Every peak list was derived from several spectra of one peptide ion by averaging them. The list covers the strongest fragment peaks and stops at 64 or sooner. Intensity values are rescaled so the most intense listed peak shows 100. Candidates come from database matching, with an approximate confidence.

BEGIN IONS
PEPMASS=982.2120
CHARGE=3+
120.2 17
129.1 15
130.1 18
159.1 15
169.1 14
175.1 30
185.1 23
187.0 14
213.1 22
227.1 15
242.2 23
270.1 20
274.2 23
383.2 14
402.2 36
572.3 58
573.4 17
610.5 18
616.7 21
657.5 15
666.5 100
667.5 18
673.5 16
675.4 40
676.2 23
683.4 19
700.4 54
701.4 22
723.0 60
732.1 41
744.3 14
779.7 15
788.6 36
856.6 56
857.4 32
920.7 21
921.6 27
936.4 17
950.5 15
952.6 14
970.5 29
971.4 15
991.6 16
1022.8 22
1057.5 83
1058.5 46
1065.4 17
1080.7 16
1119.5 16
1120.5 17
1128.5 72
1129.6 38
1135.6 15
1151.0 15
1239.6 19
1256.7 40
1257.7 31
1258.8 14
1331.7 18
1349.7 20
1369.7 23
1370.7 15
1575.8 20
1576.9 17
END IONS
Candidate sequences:
1) VLGLSPHTDASGLTLLLQASNGVQGLQVR (high)
Chemical formula: C128H218N38O41
Calculated mass: 2943.6142 Da
Share of listed intensity explained: 75%
Cleavages seen: 18 of 28
Stretches of unproven order: V1-L2, S5-A10, S11-G12, L13-T14, G22-V23, G25-L26
Peak labels: y1 = 175.1, a2 = 185.1, b2 = 213.1, a3 = 242.2, b3 = 270.1, y2 = 274.2, b4 = 383.2, y3 = 402.2, y5 = 572.3, y5 13C = 573.4, b14-H2O^2+ = 666.5, b14^2+ = 675.4, y6-NH3 = 683.4, y6 = 700.4, y6 13C = 701.4, b15-H2O^2+ = 723.0, b15^2+ = 732.1, b16-H2O^2+ = 779.7, b16^2+ = 788.6, y8 = 856.6, y8 13C = 857.4, y9-H2O = 952.6, y9 = 970.5, y9 13C = 971.4, b10 = 991.6, y10 = 1057.5, y10 13C = 1058.5, y11 = 1128.5, y11 13C = 1129.6, b12 = 1135.6, y12-NH3 = 1239.6, y12 = 1256.7, y12 13C = 1257.7, b14-H2O = 1331.7, b14 = 1349.7, y13 = 1369.7, y13 13C = 1370.7, b16 = 1575.8, b16 13C = 1576.9

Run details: Organism(s): Zea mays. Acquired with HCD fragmentation. Fragment tolerance: 0.5 m/z.